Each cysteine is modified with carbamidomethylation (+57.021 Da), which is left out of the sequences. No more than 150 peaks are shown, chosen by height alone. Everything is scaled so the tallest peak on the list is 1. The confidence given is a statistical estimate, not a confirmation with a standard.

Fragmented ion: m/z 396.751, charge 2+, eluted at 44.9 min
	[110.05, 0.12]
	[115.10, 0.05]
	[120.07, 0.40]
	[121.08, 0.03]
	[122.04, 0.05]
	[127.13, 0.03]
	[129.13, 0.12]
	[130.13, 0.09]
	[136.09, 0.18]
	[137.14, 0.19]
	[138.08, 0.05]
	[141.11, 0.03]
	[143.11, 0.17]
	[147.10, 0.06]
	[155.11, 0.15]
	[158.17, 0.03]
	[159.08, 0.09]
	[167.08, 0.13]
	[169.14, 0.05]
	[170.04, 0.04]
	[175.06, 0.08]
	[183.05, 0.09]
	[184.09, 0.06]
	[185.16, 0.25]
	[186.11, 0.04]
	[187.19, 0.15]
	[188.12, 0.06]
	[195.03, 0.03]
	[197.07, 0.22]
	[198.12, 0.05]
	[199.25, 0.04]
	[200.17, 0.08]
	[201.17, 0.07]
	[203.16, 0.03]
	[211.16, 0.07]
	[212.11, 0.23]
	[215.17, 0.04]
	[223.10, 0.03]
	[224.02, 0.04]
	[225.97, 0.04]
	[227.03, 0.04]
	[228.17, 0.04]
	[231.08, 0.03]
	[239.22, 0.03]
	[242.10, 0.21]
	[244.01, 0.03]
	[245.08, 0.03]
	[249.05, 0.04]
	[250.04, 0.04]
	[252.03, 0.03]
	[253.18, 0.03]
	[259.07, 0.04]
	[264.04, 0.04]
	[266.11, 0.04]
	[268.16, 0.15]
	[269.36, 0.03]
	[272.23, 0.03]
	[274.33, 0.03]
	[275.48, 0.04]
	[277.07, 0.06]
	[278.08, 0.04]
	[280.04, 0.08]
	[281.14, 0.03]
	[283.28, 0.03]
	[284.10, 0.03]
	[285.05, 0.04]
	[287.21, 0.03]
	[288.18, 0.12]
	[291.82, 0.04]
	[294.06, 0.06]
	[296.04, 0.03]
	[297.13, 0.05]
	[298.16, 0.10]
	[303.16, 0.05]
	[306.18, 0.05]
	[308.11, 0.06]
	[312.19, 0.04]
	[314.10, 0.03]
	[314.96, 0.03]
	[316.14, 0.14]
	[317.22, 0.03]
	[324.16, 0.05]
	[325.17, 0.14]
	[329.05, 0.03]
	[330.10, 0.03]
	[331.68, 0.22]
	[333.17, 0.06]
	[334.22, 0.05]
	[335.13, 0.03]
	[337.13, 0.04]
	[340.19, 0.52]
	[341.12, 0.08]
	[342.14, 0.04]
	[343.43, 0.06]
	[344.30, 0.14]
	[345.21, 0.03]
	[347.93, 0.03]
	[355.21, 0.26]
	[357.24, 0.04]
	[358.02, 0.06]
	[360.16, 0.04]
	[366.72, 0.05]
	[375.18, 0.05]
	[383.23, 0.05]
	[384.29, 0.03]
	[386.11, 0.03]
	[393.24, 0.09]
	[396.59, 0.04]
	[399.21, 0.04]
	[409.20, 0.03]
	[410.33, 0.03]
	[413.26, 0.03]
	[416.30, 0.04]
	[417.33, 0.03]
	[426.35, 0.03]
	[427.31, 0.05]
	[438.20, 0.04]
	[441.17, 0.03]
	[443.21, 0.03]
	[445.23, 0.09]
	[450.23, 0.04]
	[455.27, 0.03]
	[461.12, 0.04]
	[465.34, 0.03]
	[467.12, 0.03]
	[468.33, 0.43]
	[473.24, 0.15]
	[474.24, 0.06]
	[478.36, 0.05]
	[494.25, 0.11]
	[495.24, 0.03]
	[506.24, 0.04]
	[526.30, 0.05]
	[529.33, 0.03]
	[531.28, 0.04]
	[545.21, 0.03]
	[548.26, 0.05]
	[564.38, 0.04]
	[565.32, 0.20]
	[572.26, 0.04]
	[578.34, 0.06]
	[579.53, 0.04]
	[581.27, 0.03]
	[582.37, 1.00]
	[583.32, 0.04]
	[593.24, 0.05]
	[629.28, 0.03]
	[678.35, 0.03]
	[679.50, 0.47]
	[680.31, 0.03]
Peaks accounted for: 185.16 y1 +R[+10.0083] | 242.10 y2 +G | 355.21 y3 +L | 468.33 y4 +L | 582.37 y5 +N | 679.50 y6 +P | 340.19 y6(2+) | 211.16 b2 +LP | 325.17 b3 +N | 167.08 y1-H2O | 565.32 y5-NH3 | 583.32 y5 M+1 | 680.31 y6 M+1
Putative peptide: LPNLLGR[+10.0083]
Posterior probability: 0.99
Formula: C29[13C]6H63N7[15N]4O9; Monoisotopic mass: 791.4893 Da; Explained intensity: 31%; Cleavages seen: 6 of 6; From protein: Sorting and assembly machinery component 50 homolog (SAMM50, Q9Y512); Location: 149-155; Protein's organism: Homo sapiens

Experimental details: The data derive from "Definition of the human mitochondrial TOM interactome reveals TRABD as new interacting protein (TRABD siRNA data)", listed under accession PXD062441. The analysed material came from Homo sapiens. SILAC-labelled HEK293 Flp-In T-REx cells, siRNA knockdown for 72 h, equal lysate amounts mixed, urea lysis, reduction/alkylation, tryptic in-solution digestion; Vanquish Neo UHPLC coupled to Orbitrap Ascend Tribrid. Proteins were subjected to digestion with trypsin. MS/MS on Orbitrap Ascend, fragmentation by HCD. Fragment m/z values are accurate only to about 0.5.